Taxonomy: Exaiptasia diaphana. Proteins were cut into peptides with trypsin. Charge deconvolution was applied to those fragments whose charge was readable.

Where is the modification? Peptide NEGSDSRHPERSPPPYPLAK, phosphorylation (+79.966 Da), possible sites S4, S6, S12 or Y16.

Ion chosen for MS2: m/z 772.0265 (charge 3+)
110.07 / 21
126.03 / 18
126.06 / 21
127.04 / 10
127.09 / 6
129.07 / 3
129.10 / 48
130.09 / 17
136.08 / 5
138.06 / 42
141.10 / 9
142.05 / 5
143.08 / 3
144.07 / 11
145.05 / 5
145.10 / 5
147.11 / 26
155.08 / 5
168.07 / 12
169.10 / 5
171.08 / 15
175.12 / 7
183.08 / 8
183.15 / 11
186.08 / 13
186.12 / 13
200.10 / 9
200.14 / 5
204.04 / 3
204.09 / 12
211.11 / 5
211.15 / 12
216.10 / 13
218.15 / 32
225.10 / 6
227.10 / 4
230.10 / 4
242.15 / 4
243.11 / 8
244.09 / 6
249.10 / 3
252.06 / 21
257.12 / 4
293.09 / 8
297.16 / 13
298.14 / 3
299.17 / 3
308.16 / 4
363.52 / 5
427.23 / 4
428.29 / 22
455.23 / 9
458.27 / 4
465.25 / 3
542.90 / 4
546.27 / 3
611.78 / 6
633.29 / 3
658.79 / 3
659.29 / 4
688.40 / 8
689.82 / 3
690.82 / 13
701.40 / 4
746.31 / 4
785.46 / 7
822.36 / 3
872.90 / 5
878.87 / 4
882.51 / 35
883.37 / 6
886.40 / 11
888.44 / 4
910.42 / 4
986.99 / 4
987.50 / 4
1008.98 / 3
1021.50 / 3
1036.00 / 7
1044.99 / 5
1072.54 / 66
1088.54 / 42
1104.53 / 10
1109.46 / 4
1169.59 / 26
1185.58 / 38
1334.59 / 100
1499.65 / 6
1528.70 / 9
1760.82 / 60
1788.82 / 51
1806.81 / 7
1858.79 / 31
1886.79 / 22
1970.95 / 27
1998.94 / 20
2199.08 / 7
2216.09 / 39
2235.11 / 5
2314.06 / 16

With the modification on S12 there is a fit to y6 at 688.40, y7 at 785.46 and y8 at 882.51; with it on Y16 there is not. ion(s): b7 at 746.31, b8 at 883.37 and b10 at 1109.46 | fits: S12 | does not fit: S6. It is S12, and not S4, that fits b7 at 746.31, b8 at 883.37 and b10 at 1109.46. NEGSDSRHPERS[Phospho]PPPYPLAK, with S12 as the site.

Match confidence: 0.98
Fragment annotation:
mz,ion
1334.59,b12-H3PO4
1788.82,b16-H3PO4
129.10,y1-H2O
882.51,y8
218.15,y2
1858.79,a16
147.11,y1
1886.79,b16
428.29,y4
110.07,imm. H
1998.94,b18-H3PO4
130.09,y1-NH3
2314.06,p
216.10,a2
1528.70,b14-H3PO4
455.23,int PPPY
688.40,y6
1036.00,y18 2+
785.46,y7
883.37,b8
244.09,b2
200.14,y2-H2O
136.08,imm. Y
1109.46,b10
746.31,b7
633.29,b11 2+